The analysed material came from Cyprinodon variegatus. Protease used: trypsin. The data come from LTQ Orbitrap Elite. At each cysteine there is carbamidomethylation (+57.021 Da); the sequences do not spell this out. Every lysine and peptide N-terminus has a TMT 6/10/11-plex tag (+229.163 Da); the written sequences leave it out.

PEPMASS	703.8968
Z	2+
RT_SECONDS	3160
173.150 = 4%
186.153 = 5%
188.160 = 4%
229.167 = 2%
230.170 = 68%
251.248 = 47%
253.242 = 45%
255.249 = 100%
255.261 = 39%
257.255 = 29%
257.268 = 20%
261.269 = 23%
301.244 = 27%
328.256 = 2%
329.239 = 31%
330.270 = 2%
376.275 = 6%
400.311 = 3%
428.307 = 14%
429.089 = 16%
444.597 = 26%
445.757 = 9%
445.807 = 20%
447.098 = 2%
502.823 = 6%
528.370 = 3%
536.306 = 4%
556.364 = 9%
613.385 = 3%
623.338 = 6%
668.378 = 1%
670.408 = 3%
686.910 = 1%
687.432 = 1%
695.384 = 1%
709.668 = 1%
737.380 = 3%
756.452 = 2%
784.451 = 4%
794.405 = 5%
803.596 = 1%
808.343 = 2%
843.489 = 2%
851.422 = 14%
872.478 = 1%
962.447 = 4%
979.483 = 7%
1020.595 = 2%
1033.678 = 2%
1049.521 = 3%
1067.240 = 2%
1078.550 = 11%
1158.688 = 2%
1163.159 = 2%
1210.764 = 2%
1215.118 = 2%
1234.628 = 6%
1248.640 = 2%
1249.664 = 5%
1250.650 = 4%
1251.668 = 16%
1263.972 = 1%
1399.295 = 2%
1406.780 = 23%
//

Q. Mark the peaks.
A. tag ion at 230.170, b1 at 329.239, a1 at 301.244, precursor at 1406.780, y6 at 851.422, b2 at 428.307, y8 at 1078.550, b3 at 556.364, y7 at 979.483, y3 at 623.338, y1 at 376.275, y5 at 794.405, y2 at 536.306, b6 at 784.451, y7-NH3 at 962.447, b5 at 670.408, b4 at 613.385, a3 at 528.370, a2 at 400.311, y4 at 737.380, a6 at 756.452, precursor-NH3(2+) at 695.384

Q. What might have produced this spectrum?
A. {"VVQGGNSCK": "99%"}

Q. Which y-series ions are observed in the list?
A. y1, y2, y3, y4, y5, y6, y7 and y8.

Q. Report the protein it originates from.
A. Ig-like domain-containing protein (A0A3Q2DJD5), residues 145 to 153.

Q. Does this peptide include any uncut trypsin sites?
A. Count: 0.